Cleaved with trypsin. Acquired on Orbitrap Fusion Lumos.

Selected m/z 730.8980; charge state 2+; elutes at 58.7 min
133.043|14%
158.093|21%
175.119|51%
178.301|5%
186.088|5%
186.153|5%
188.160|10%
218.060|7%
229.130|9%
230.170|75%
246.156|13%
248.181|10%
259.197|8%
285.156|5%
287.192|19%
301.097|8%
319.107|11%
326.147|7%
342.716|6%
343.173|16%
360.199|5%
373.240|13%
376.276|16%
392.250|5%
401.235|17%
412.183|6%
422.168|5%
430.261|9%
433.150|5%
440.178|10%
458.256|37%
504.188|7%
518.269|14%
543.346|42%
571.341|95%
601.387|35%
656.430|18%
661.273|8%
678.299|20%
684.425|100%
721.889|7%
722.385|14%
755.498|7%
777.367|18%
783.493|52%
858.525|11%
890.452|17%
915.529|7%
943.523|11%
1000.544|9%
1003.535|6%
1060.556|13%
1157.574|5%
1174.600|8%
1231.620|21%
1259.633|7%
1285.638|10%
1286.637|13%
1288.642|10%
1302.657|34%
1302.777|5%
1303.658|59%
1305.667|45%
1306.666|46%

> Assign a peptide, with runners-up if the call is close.
  [TMT6plex]-GNGLLVC[Carbamidomethyl]GTNAR: 0.99

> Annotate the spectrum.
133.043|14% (imm C(cam))
158.093|21% (y1-NH3)
175.119|51% (y1)
178.301|5% (?)
186.088|5% (internal-NA)
186.153|5% (?)
188.160|10% (?)
218.060|7% (internal-C[Carbamidomethyl]G)
229.130|9% (y2-NH3)
230.170|75% (intact tag)
246.156|13% (y2)
248.181|10% (?)
259.197|8% (a1)
285.156|5% (internal-NGL)
287.192|19% (b1)
301.097|8% (internal-C[Carbamidomethyl]GT-H2O)
319.107|11% (internal-C[Carbamidomethyl]GT)
326.147|7% (?)
342.716|6% (?)
343.173|16% (y3-NH3)
360.199|5% (y3)
373.240|13% (a2)
376.276|16% (?)
392.250|5% (?)
401.235|17% (b2)
412.183|6% (?)
422.168|5% (?)
430.261|9% (a3)
433.150|5% (internal-C[Carbamidomethyl]GTN)
440.178|10% (?)
458.256|37% (b3)
504.188|7% (?)
518.269|14% (y5)
543.346|42% (a4)
571.341|95% (b4)
601.387|35% (?)
656.430|18% (a5)
661.273|8% (y6-NH3)
678.299|20% (y6)
684.425|100% (b5)
721.889|7% (precursor-H2O++)
722.385|14% (precursor-NH3++)
755.498|7% (a6)
777.367|18% (y7)
783.493|52% (b6)
858.525|11% (?)
890.452|17% (y8)
915.529|7% (a7)
943.523|11% (b7)
1000.544|9% (b8)
1003.535|6% (y9)
1060.556|13% (y10)
1157.574|5% (y11-NH3)
1174.600|8% (y11)
1231.620|21% (?)
1259.633|7% (?)
1285.638|10% (?)
1286.637|13% (?)
1288.642|10% (?)
1302.657|34% (?)
1302.777|5% (?)
1303.658|59% (?)
1305.667|45% (?)
1306.666|46% (?)

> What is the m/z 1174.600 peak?
For m/z 1174.600, the assignment is y11: the last 11 residues (NGLLVCGTNAR), charge 1+.

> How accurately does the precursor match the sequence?
The error is +3.2 ppm, given a calculated m/z of 730.8957.

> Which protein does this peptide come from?
Semaphorin-7A (Sema7a, Q9QUR8), residues 134 to 145.

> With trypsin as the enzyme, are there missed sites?
No.